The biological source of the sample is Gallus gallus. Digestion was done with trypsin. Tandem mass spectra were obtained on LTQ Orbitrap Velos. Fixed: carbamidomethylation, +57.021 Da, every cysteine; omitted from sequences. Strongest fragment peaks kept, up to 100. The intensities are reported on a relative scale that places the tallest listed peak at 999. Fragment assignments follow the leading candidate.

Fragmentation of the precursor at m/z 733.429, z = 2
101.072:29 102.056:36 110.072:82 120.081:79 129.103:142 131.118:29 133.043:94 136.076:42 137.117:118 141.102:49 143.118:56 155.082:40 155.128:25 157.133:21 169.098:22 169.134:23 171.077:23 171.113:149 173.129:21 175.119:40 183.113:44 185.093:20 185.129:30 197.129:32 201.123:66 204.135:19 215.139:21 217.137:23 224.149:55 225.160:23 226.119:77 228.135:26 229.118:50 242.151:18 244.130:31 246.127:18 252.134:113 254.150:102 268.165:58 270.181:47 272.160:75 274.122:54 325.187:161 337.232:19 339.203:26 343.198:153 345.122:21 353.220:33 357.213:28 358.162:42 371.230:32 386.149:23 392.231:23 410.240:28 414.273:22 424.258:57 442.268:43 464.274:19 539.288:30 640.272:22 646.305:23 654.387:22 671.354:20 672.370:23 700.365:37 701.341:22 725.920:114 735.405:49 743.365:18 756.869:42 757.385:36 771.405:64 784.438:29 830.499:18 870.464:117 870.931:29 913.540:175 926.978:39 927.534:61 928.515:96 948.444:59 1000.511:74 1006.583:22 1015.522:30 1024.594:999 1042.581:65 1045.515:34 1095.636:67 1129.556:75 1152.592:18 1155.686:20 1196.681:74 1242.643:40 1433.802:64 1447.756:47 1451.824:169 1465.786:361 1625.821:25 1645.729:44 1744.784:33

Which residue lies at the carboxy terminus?
K, lysine.

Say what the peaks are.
{"y1": 155.13, "y9": 927.53, "y9++": 464.27, "y10": 1024.59, "y11": 1095.64, "y12": 1196.68, "b2": 171.11, "b3": 270.18, "b4": 371.23, "b5": 442.27, "y1-H2O": 137.12, "y10-H2O": 1006.58, "b4-H2O": 353.22, "b5-H2O": 424.26, "a2": 143.12, "a5": 414.27, "PPG internal": 252.13, "AVT-H2O internal": 254.15, "AVT internal": 272.16, "AVTA internal": 343.20, "TALA internal": 357.21, "imm. Y": 136.08}

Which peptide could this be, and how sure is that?
VAVTAPPGYTALAVK[Label:13C(6)15N(2)] (high)

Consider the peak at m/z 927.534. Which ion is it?
Peak at m/z 927.534, assigned y9: the last 9 residues (PGYTALAVK), charge 1+.

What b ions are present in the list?
b2, b3, b4 and b5.

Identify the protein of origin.
Ribosomal RNA processing 7 homolog A (RRP7A, A0A8V0YFV6), residues 8 to 22.